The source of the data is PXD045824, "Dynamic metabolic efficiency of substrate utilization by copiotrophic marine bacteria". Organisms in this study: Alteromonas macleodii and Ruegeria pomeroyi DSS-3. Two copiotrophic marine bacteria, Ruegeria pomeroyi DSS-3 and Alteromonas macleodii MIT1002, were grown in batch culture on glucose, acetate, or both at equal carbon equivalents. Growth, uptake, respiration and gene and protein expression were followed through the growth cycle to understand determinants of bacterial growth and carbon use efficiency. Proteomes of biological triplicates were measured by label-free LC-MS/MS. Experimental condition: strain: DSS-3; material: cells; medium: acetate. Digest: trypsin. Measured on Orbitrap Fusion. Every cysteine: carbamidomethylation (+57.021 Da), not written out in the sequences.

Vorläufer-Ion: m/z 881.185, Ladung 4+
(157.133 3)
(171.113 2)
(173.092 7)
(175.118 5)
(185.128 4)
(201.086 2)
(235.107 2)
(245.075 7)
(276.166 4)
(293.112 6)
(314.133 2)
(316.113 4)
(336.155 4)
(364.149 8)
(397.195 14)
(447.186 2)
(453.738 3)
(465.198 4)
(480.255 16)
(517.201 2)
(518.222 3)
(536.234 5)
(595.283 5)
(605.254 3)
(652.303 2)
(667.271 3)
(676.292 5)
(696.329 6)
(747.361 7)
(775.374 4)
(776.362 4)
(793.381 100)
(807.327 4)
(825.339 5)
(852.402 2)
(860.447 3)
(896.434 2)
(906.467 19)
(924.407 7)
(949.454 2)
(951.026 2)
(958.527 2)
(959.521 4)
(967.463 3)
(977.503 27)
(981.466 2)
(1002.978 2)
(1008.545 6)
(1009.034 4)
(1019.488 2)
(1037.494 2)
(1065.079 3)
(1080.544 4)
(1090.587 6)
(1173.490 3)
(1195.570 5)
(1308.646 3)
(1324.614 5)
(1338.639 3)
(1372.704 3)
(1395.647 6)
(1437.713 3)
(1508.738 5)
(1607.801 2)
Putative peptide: TAYEAMSAVLGGTQSLHTNALDEAIALPTDFSAR - 0.90
PTMs: none; Monoisotopic mass: 3520.7144 Da; Matched intensity: 75%; Taxon: Ruegeria pomeroyi; Precursor neutral mass: 3520.711 Da
Fragment assignments:
157.13	int(AL-CO)
171.11	int(AV)
173.09	b2
175.12	y1
185.13	int(AL)
201.09	int(EA)
235.11	int(AY)
245.08	int(DE)
293.11	int(YE)
314.13	int(PTD)
316.11	int(DEA)
336.16	b3
364.15	int(AYE)
397.20	y7++
447.19	b4-H2O
453.74	y8++
465.20	b4
480.26	y4
518.22	b5-H2O
536.23	b5
595.28	y5
667.27	b6
696.33	y6
775.37	y7-H2O
776.36	y7-NH3
793.38	y7
807.33	b8-H2O
825.34	b8
906.47	y8
924.41	b9
977.50	y9
1019.49	b10-H2O
1037.49	b10
1090.59	y10